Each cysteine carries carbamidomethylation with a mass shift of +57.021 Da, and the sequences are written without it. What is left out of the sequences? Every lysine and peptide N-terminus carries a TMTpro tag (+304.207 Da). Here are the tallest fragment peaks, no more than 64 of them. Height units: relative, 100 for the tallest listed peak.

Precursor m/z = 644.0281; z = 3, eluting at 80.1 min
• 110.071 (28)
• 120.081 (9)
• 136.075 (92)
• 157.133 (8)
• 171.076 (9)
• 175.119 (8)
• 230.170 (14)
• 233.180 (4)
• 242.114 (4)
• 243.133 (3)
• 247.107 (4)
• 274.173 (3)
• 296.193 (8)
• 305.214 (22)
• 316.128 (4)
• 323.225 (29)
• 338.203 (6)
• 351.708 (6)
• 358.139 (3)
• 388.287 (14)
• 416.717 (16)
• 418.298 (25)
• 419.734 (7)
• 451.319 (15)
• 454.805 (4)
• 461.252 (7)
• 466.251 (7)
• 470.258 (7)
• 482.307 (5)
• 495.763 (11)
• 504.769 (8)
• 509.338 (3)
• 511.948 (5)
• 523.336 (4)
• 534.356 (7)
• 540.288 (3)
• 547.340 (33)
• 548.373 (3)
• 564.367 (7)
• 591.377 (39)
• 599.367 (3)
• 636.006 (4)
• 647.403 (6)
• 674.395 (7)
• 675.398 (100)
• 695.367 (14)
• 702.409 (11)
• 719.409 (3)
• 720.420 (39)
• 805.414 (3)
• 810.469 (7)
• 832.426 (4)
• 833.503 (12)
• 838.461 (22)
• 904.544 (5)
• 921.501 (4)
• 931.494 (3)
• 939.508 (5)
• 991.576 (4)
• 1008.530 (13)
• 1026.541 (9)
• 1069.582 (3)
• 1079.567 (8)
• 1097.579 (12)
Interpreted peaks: 136.075 imm(Y) | 243.133 int. IE | 296.193 y3++ | 305.214 intact tag | 351.708 y4-H2O++ | 418.298 b1 | 451.319 y1 | 534.356 y2 | 547.340 b2 | 591.377 y3 | 647.403 a3 | 675.398 b3 | 702.409 y4-H2O | 720.420 y4 | 810.469 a4 | 833.503 y5 | 838.461 b4 | 904.544 y6 | 921.501 b5-H2O | 939.508 b5 | 991.576 y7 | 1008.530 b6-H2O | 1026.541 b6 | 1069.582 a7 | 1079.567 b7-H2O | 1097.579 b7
Peptide call: LEQYTSAIEGT(-18.01)K (0.90)
Modifications: dehydration on T11; Precursor error: -4.1 ppm; Intensity explained: 64%; Bond coverage: 11 of 11; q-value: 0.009; Protein match: Caldesmon (CALD1, Q05682); Neutral mass: 1929.062 Da

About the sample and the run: Derived from Homo sapiens. Proteins were subjected to digestion with trypsin. MS2 spectra: HCD, acquired on Orbitrap Exploris 480.